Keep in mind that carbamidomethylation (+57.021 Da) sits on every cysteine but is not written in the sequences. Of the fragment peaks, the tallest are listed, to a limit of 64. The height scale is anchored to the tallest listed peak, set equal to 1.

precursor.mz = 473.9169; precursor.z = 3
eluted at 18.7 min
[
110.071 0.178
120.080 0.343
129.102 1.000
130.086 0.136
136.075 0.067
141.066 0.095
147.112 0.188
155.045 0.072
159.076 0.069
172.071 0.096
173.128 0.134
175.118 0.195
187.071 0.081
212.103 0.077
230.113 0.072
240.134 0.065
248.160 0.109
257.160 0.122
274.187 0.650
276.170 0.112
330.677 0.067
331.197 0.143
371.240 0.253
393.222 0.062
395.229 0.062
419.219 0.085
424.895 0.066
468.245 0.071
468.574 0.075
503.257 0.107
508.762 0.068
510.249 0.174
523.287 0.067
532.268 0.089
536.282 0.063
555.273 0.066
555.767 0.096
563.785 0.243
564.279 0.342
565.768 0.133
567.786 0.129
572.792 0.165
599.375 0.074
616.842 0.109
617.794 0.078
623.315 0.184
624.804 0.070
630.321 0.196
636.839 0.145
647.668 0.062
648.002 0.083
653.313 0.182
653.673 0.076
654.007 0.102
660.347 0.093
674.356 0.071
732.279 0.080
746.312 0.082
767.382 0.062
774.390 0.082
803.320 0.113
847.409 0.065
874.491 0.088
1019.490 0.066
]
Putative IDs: {"FKQELNHQFTK": "confident"}
Modified residues: none; Formula: C65H98N18O18; Calculated mass: 1418.7306 Da; Backbone bonds with an ion: 9 of 10; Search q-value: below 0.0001; Taxon: Homo sapiens; Stretches of unproven order: E4-L5
Peak labels:
- imm. H, 110.07
- imm. F, 120.08
- y1-H2O, 129.10
- y1-NH3, 130.09
- y1, 147.11
- y2, 248.16
- b2, 276.17
- y5^2, 330.68
- y3, 395.23
- y10^3, 424.90
- p-NH3^3, 468.25
- p-NH3^3 M+1, 468.57
- y8^2, 508.76
- y4, 523.29
- y9-H2O^2, 563.79
- y9-NH3^2, 564.28
- y9^2, 572.79
- y10^2, 636.84
- y5, 660.35
- y6, 774.39

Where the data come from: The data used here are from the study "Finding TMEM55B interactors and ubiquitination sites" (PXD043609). Species: Homo sapiens. Sample details: strain: U2OS; material: cells; genotype: overexpression of TMEM55B-GFP; extract: GFP immunoprecipitation, gel bands. The proteins had been digested by trypsin. The spectra come from Orbitrap Fusion Lumos, and fragmentation was by HCD.